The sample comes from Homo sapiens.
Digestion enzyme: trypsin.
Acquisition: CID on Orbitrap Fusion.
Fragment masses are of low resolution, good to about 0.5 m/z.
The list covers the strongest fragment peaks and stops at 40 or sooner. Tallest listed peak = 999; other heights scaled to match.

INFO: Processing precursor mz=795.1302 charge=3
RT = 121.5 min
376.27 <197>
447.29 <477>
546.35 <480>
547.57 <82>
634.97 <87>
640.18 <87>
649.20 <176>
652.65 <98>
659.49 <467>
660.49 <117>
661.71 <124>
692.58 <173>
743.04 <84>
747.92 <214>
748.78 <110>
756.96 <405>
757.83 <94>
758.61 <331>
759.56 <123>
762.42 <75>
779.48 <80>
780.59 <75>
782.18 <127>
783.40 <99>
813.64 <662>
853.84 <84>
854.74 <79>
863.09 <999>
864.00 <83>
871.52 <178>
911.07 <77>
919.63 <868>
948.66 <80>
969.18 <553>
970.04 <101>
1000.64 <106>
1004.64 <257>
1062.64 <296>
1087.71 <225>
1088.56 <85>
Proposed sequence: [+229.1629]-QAVFSVSNPHSEIVLVAK[+229.1629] [99%]
Formula: C103[13C]8H181N25[15N]2O30
Theoretical neutral mass: 2382.3677 Da
Precursor error: +0.5 ppm
Intensity explained: 85%
Bond coverage: 11 of 17
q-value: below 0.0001
Organism: Homo sapiens
Observed mass: 2382.369 Da
Order not shown by the fragments: Q1-S5, V6-S7, P9-H10
Fragment ions: [(376.27, "y1"), (447.29, "y2"), (546.35, "y3"), (649.20, "b10 2+"), (652.65, "y16 3+ or y10-H2O 2+"), (659.49, "y4"), (660.49, "y4 M+1"), (661.71, "y10 2+"), (692.58, "b11 2+"), (747.92, "b12-H2O 2+"), (756.96, "b12 2+"), (758.61, "y5"), (759.56, "y5 M+1"), (762.42, "b5"), (813.64, "b13 2+"), (863.09, "b14 2+"), (871.52, "y6"), (919.63, "b15 2+"), (948.66, "b7"), (969.18, "b16 2+"), (1000.64, "y7"), (1004.64, "b17 2+ or y17-H2O 2+"), (1062.64, "b8"), (1087.71, "y8"), (1088.56, "y8 M+1")]